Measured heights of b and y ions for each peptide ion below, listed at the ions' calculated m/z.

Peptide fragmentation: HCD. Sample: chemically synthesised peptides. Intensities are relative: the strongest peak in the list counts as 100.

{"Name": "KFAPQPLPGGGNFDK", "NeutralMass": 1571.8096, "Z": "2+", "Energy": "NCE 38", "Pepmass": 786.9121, "mass": [147.1128, 262.1397, 276.1707, 347.2078, 396.1878, 409.2082, 444.2605, 523.2511, 572.3191, 580.2725, 637.2940, 669.3719, 694.3155, 782.4559, 791.3682, 904.4523, 1001.5051, 1050.5731, 1164.6160, 1226.6165, 1297.6536, 1444.7219], "height": [9, 10, 4, 17, 6, 5, 1, 4, 6, 4, 8, 1, 9, 6, 100, 7, 33, 1, 1, 8, 2, 1], "annotation": ["y1", "y2", "b2", "b3", "y8²⁺", "y3", "b4", "y4", "b5", "y5", "y6", "b6", "y7", "b7", "y8", "y9", "y10", "b11", "b12", "y12", "y13", "y14"]}

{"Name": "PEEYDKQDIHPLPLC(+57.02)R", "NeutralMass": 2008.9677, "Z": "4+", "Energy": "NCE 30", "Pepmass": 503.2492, "mass": [175.1190, 227.1026, 273.1469, 335.1496, 356.1452, 378.2153, 419.1912, 451.5421, 459.5871, 489.2368, 497.9294, 519.2086, 545.2864, 552.2839, 560.8002, 595.2980, 624.8295, 628.2831, 634.2355, 638.3123, 658.3705, 676.8095, 733.3515, 746.3904, 755.4233, 892.4434], "height": [9, 9, 16, 2, 8, 12, 9, 5, 3, 16, 7, 3, 100, 3, 7, 7, 6, 37, 4, 11, 5, 3, 3, 3, 16, 3], "annotation": ["y1", "b2", "y4²⁺", "y2", "b3", "y6²⁺", "b10³⁺", "b11³⁺", "y11³⁺", "b12³⁺", "y12³⁺", "b4", "y4", "y13³⁺", "y9²⁺", "y14³⁺", "y10²⁺", "b10²⁺", "b5", "y15³⁺", "y5", "b11²⁺", "b12²⁺", "y12²⁺", "y6", "y14²⁺"]}

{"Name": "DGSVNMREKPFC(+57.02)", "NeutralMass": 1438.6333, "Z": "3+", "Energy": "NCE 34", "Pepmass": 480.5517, "mass": [173.0557, 179.0485, 260.0877, 326.1169, 418.7078, 423.1697, 484.2281, 541.2495, 551.2646, 590.7837, 634.2997, 662.8105, 1081.4917], "height": [29, 100, 7, 10, 3, 32, 14, 80, 5, 57, 49, 49, 3], "annotation": ["b2", "y1", "b3", "y2", "y6²⁺", "y3", "y7²⁺", "y8²⁺", "y4", "y9²⁺", "y10²⁺", "y11²⁺", "y8"]}

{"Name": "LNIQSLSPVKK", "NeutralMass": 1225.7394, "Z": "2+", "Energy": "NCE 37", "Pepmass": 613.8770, "mass": [147.1128, 228.1343, 275.2078, 341.2183, 374.2762, 443.7715, 469.2769, 471.3289, 500.3135, 556.3090, 557.3350, 558.3610, 671.4450, 758.4771, 886.5356, 999.6197, 1113.6626], "height": [9, 100, 22, 13, 2, 1, 1, 43, 2, 1, 2, 20, 10, 47, 25, 19, 4], "annotation": ["y1", "b2", "y2", "b3", "y3", "y8²⁺", "b4", "y4", "y9²⁺", "b5", "y10²⁺", "y5", "y6", "y7", "y8", "y9", "y10"]}

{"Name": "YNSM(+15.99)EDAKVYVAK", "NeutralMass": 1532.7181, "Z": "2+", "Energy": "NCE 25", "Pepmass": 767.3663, "mass": [147.1128, 218.1499, 278.1135, 317.2183, 480.2816, 579.3501, 628.8132, 685.8347, 778.4822, 893.5091, 1022.5517, 1054.4509, 1256.6191, 1316.5828], "height": [13, 39, 12, 8, 20, 10, 100, 41, 10, 10, 22, 12, 28, 25], "annotation": ["y1", "y2", "b2", "y3", "y4", "y5", "y11²⁺", "y12²⁺", "y7", "y8", "y9", "b9", "y11", "b11"]}

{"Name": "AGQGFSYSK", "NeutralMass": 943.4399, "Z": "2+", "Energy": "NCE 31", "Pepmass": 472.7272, "mass": [129.0659, 147.1128, 234.1448, 257.1244, 314.1459, 316.1579, 397.2082, 408.6980, 437.2087, 484.2402, 631.3086, 688.3301, 816.3887, 873.4101], "height": [34, 48, 30, 10, 5, 4, 19, 5, 4, 35, 20, 100, 9, 22], "annotation": ["b2", "y1", "y2", "b3", "b4", "y5²⁺", "y3", "y7²⁺", "y8²⁺", "y4", "y5", "y6", "y7", "y8"]}

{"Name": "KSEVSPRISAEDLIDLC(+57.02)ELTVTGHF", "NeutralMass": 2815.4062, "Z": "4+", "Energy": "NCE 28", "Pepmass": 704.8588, "mass": [166.0863, 303.1452, 360.1666, 444.2453, 461.2143, 509.2789, 531.2773, 532.2475, 560.2827, 650.3306, 661.3304, 706.8726, 753.0508, 763.4147, 774.4145, 820.9282, 838.7634, 877.4702, 896.7777, 903.4570, 1022.0068, 1063.4877, 1129.0726, 1143.5753], "height": [82, 79, 17, 9, 29, 10, 6, 8, 22, 46, 37, 56, 11, 29, 18, 100, 36, 43, 62, 16, 22, 14, 12, 12], "annotation": ["y1", "y2", "y3", "b4", "y4", "b14³⁺", "b5", "y9²⁺", "y5", "b12²⁺", "y6", "b13²⁺", "b20³⁺", "b14²⁺", "y7", "b15²⁺", "b23³⁺", "b16²⁺", "y24³⁺", "y8", "b18²⁺", "y9", "b20²⁺", "y20²⁺"]}

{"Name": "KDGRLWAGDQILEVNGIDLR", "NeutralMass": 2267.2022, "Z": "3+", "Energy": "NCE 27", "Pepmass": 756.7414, "mass": [175.1190, 244.1292, 288.2030, 403.2299, 442.7405, 457.2518, 500.2540, 516.3140, 564.2833, 571.3324, 573.3355, 620.8253, 677.3673, 687.3784, 741.8886, 756.4152, 756.9045, 786.4468, 791.4229, 827.4523, 848.4443, 884.4737, 915.4894, 991.0105, 999.5007, 1013.0474, 1028.5735, 1070.5609, 1127.5592, 1141.6576, 1240.6433], "height": [5, 2, 15, 3, 1, 1, 7, 1, 21, 1, 7, 24, 13, 16, 15, 100, 54, 14, 4, 2, 3, 2, 19, 4, 3, 1, 18, 3, 3, 2, 2], "annotation": ["y1", "b2", "y2", "y3", "b8²⁺", "b4", "b9²⁺", "y4", "b10²⁺", "y10²⁺", "y5", "b11²⁺", "b12²⁺", "y6", "b13²⁺", "b6", "y14²⁺", "y7", "b14²⁺", "b7", "b15²⁺", "b8", "y8", "b18²⁺", "b9", "y18²⁺", "y9", "y19²⁺", "b10", "y10", "b11"]}

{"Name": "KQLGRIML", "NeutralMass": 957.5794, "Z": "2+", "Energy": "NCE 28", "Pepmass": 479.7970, "mass": [132.1019, 257.1608, 263.1424, 348.7294, 370.2449, 414.2496, 415.7495, 532.3276, 583.3674, 589.3490, 696.4515, 702.4331, 827.4920, 830.4917], "height": [14, 7, 3, 2, 6, 18, 4, 2, 2, 27, 2, 94, 6, 100], "annotation": ["y1", "b2", "y2", "b6²⁺", "b3", "b7²⁺", "y7²⁺", "y4", "b5", "y5", "b6", "y6", "b7", "y7"]}

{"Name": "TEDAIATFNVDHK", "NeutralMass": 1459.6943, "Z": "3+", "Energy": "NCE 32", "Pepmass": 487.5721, "mass": [147.1128, 231.0975, 249.6372, 284.1717, 306.6586, 346.1245, 380.1928, 399.1987, 417.1616, 430.7167, 466.2352, 498.2671, 522.7773, 530.2457, 558.2958, 601.2828, 612.3100, 615.8093, 680.3306, 702.3304, 759.3784, 860.4261, 931.4632, 1044.5472, 1115.5844], "height": [8, 51, 1, 58, 2, 28, 13, 26, 29, 17, 25, 20, 13, 10, 7, 8, 60, 8, 2, 3, 53, 69, 100, 10, 1], "annotation": ["y1", "b2", "y4²⁺", "y2", "y5²⁺", "b3", "y6²⁺", "y3", "b4", "y7²⁺", "y8²⁺", "y4", "y9²⁺", "b5", "y10²⁺", "b6", "y5", "y11²⁺", "y12²⁺", "b7", "y6", "y7", "y8", "y9", "y10"]}